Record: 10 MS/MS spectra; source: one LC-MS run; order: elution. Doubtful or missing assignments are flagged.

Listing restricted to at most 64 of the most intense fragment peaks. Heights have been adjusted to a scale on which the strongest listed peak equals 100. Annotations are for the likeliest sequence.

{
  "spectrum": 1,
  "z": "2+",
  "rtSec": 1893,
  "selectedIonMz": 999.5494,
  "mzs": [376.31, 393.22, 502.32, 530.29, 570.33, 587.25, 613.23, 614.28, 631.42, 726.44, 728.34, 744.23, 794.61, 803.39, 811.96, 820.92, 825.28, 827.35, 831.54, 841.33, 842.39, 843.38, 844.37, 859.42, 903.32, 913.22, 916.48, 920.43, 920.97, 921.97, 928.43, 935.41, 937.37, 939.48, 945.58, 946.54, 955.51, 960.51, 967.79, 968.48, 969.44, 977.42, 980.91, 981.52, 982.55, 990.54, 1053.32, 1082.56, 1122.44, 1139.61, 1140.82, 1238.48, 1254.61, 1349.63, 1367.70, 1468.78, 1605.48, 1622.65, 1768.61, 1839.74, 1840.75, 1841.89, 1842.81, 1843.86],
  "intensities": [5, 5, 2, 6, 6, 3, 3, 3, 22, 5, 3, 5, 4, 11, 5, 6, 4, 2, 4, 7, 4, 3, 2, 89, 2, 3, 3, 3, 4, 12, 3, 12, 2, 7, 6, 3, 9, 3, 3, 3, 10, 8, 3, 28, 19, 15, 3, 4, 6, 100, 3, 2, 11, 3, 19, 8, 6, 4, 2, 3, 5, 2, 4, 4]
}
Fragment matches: 376.31: y1; 631.42: y3; 831.54: y5; 945.58: y6; 1082.56: y7; 1139.61: y8; 570.33: y8^2; 1254.61: y9; 1367.70: y10; 1468.78: y11; 803.39: y12^2; 393.22: b1; 530.29: b2; 859.42: b5; 916.48: b6; 1238.48: b9; 1622.65: b12; 928.43: y6-NH3; 613.23: b3-H2O; 726.44: b4-H2O; 841.33: b5-H2O; 502.32: a2; 990.54: parent-H2O^2; 946.54: y6 isotope
Peptide matches:
- [TMT6plex]-YHTIN[Deamidated]GHNAEVRK[TMT6plex] | secure, 99%

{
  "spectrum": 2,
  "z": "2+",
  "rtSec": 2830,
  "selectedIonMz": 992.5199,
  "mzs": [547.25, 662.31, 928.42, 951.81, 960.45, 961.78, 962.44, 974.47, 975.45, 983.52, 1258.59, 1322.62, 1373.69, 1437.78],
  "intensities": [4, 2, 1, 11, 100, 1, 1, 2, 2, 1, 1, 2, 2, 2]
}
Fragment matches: 547.25: y3; 662.31: y4; 1322.62: b10; 1437.78: b11
Peptide matches:
- [TMT6plex]-M[Oxidation]NLGVGAYRDDNGK[TMT6plex] | uncertain, 60%
- something else | uncertain, 40%

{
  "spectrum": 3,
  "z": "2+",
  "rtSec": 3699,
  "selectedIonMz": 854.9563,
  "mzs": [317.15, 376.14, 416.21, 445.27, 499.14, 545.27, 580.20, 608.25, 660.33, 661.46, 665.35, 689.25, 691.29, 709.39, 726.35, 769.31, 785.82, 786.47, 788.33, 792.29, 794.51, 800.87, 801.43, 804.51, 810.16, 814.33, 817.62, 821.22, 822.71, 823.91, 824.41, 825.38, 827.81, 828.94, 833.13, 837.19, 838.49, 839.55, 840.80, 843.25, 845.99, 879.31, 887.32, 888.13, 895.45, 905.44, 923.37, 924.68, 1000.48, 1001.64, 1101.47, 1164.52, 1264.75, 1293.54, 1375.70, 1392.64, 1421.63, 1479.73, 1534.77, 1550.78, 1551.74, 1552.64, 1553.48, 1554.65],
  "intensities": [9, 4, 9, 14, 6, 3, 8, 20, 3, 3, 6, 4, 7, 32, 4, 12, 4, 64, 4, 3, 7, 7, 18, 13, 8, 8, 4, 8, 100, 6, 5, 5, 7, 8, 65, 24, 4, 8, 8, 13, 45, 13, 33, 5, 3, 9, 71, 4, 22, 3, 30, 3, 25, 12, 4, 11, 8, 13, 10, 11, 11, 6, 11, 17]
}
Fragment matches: -
Peptide matches: unassigned

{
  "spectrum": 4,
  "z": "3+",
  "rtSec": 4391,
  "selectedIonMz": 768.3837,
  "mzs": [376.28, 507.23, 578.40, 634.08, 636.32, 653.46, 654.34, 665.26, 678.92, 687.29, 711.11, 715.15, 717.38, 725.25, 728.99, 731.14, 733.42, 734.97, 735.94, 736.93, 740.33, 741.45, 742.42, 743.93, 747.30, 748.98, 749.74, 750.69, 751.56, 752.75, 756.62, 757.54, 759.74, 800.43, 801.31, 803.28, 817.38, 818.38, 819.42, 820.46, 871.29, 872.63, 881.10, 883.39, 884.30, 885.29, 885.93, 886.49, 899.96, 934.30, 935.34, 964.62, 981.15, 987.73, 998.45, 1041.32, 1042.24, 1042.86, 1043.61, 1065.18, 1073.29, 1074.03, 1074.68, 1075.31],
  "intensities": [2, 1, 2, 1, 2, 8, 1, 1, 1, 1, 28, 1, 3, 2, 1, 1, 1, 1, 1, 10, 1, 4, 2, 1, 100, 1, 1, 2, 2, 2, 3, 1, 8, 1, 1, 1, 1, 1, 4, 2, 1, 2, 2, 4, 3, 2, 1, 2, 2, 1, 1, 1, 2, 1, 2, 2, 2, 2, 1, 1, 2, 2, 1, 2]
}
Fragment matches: -
Peptide matches: none found

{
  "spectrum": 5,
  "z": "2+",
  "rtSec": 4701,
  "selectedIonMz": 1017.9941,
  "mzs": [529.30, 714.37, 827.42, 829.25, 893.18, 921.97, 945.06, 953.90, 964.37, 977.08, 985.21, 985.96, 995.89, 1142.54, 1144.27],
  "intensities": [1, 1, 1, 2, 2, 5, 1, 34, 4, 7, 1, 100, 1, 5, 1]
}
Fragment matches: 893.18: y7; 529.30: b3; 714.37: b5; 827.42: b6; 1142.54: b9
Peptide matches:
- [TMT6plex]-TVVGQITVDMM[Dioxidation]YGGM[Oxidation]R | outside chance, 15%
- [TMT6plex]-TVVGQITVDM[Dioxidation]MYGGM[Oxidation]R | outside chance, 15%
- [TMT6plex]-TVVGQITVDM[Oxidation]M[Dioxidation]YGGMR | outside chance, 10%
- something else | uncertain, 60%

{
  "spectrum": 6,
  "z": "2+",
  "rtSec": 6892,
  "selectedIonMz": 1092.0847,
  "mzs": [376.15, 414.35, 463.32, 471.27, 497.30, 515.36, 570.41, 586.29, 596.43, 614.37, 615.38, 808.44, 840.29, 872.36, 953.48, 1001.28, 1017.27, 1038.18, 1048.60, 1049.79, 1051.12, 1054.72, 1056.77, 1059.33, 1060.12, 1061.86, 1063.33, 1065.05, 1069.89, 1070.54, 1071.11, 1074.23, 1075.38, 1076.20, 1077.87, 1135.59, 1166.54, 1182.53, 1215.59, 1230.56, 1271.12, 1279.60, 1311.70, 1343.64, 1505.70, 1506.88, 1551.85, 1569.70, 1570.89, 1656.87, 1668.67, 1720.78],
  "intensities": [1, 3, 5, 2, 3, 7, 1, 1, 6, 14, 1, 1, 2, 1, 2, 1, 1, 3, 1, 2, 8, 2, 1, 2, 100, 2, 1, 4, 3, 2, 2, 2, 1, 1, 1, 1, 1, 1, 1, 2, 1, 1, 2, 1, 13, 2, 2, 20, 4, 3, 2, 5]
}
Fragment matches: 463.32: y2; 1230.56: y8; 1569.70: y11; 414.35: b2; 515.36: b3; 614.37: b4; 1054.72: b8; 1311.70: b10; 1720.78: b13; 1551.85: y11-H2O; 497.30: b3-H2O; 596.43: b4-H2O; 615.38: b4 isotope; 1570.89: y11 isotope
Peptide matches:
- [TMT6plex]-ALTVPELTQQ[Deamidated]M[Oxidation]FDSK[TMT6plex] | probable, 95%

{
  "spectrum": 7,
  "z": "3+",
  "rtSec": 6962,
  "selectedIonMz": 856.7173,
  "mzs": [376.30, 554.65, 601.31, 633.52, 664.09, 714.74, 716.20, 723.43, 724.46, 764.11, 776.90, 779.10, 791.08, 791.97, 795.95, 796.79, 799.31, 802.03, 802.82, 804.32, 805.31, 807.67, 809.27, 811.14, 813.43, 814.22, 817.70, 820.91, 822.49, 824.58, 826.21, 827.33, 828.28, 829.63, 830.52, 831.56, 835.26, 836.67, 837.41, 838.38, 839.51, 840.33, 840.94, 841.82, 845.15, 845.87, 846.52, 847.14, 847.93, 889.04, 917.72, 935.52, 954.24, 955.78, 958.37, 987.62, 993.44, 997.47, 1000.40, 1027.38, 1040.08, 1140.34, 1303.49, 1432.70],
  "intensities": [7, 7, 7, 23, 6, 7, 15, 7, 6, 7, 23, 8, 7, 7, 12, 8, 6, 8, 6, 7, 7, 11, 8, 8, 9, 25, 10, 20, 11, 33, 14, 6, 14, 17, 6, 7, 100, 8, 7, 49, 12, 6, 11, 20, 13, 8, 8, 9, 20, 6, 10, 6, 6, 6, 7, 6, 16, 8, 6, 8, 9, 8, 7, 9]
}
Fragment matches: 993.44: y8; 1303.49: y10; 1432.70: y11; 633.52: b8^2; 714.74: b9^2; 917.72: b12^2; 846.52: y7-H2O
Peptide matches:
- [TMT6plex]-NMETMHM[Dioxidation]EYFEEAVNYLR | outside chance, 20%
- [TMT6plex]-NMETM[Dioxidation]HMEYFEEAVNYLR | outside chance, 15%
- something else | favoured, 65%

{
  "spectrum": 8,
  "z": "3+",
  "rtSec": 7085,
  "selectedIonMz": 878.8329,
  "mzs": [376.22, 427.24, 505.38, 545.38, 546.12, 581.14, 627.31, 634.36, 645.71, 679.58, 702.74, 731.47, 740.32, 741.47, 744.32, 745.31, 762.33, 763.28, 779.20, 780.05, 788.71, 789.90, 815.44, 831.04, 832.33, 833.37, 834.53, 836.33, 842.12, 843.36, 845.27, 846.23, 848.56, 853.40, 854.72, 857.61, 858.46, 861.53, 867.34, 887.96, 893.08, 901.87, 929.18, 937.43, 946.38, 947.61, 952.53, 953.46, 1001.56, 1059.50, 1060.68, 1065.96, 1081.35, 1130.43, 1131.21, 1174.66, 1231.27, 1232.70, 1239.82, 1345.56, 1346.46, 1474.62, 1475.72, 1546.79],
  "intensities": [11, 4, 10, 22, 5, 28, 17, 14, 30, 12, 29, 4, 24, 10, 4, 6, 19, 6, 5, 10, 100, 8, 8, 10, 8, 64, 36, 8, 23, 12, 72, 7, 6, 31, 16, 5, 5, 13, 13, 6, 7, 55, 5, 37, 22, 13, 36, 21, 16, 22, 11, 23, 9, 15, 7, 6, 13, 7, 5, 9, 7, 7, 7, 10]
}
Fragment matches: 376.22: y1; 634.36: y3; 762.33: y4; 833.37: y5; 946.38: y6; 1059.50: y7; 1345.56: y10; 1474.62: y11; 842.12: y13^2; 627.31: b5; 740.32: b6; 853.40: b7; 427.24: b7^2; 952.53: b8; 545.38: b9^2; 581.14: b10^2; 645.71: b11^2; 702.74: b12^2; 788.71: b14^2; 845.27: b15^2; 901.87: b16^2; 937.43: b17^2; 1001.56: b18^2; 1065.96: b19^2; 1130.43: b20^2; 744.32: y4-H2O; 745.31: y4-NH3; 815.44: y5-H2O; 836.33: b15-NH3^2 or b15-H2O^2; 741.47: b6 isotope; 763.28: y4 isotope; 834.53: y5 isotope; 953.46: b8 isotope; 1060.68: y7 isotope; 1346.46: y10 isotope; 1475.72: y11 isotope
Peptide matches:
- [TMT6plex]-GLGAVILVHAENGDLIAQEQ[Deamidated]K[TMT6plex] | probable, 95%

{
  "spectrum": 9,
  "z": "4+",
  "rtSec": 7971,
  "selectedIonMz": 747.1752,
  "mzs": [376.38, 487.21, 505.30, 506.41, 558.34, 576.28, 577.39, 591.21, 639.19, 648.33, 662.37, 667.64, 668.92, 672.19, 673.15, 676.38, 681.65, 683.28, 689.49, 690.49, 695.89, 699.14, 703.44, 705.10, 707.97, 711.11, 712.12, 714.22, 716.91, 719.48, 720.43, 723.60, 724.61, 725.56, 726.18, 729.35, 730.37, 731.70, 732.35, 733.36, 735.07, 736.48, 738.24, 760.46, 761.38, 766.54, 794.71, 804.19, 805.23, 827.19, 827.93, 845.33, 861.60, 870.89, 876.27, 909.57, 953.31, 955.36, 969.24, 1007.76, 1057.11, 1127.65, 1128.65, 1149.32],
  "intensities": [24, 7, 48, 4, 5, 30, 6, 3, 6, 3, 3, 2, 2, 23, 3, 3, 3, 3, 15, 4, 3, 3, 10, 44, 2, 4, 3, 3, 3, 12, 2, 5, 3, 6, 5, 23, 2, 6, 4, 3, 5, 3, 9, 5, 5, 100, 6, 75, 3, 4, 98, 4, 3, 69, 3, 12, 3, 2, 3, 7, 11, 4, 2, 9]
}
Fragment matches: 376.38: y1; 505.30: y2; 576.28: y3; 689.49: y4; 760.46: y5; 827.19: y13^2; 909.57: b13^2; 672.19: b15^3; 1057.11: b16^2; 1149.32: b18^2; 766.54: b18^3; 804.19: b19^3; 827.93: b20^3; 870.89: b21^3; 705.10: b16^3 or y11-H2O^2; 506.41: y2 isotope; 577.39: y3 isotope; 690.49: y4 isotope
Peptide matches:
- [TMT6plex]-AW[Oxidation]RHPDEPVLLEEPVVLALAEK[TMT6plex] | outside chance, 35%
- [TMT6plex]-AWRH[Oxidation]PDEPVLLEEPVVLALAEK[TMT6plex] | outside chance, 15%
- [TMT6plex]-AWRHP[Oxidation]DEPVLLEEPVVLALAEK[TMT6plex] | outside chance, 10%
- [TMT6plex]-AWRHPDEP[Oxidation]VLLEEPVVLALAEK[TMT6plex] | outside chance, 10%
- something else | outside chance, 30%

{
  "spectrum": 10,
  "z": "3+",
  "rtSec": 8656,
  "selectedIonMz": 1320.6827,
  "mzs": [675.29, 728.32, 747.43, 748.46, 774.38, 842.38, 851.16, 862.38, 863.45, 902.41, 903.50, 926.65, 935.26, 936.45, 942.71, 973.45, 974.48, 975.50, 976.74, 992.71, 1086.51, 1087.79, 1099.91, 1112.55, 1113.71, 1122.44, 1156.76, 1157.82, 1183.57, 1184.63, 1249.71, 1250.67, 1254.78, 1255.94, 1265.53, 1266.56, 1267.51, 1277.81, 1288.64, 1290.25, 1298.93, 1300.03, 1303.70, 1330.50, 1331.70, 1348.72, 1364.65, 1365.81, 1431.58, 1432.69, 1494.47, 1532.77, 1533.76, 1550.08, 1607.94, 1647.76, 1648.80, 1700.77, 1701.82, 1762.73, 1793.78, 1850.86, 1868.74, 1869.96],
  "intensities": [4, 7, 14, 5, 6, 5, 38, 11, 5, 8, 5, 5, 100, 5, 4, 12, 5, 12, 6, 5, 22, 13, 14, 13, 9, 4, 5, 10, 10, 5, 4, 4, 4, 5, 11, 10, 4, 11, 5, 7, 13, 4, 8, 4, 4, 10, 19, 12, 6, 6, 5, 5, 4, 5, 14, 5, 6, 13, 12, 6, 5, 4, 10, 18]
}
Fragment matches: -
Peptide matches: unknown

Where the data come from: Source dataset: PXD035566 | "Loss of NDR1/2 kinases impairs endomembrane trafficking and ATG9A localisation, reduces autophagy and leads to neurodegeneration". Sample: Mus musculus. Sample details: strain: C57BL/6J background; material: hippocampus; time: postnatal day 20; extract: total proteome (phospho-enrichment flow-through), high-pH reversed-phase fraction; tmt mix: 5 control and 5 Ndr1/2 double knockout hippocampi; fraction: high-pH fraction 4. Protein digestion was performed with trypsin. How were the spectra acquired? On Orbitrap Eclipse, using CID. Expect fragment mass errors of up to 0.5 m/z.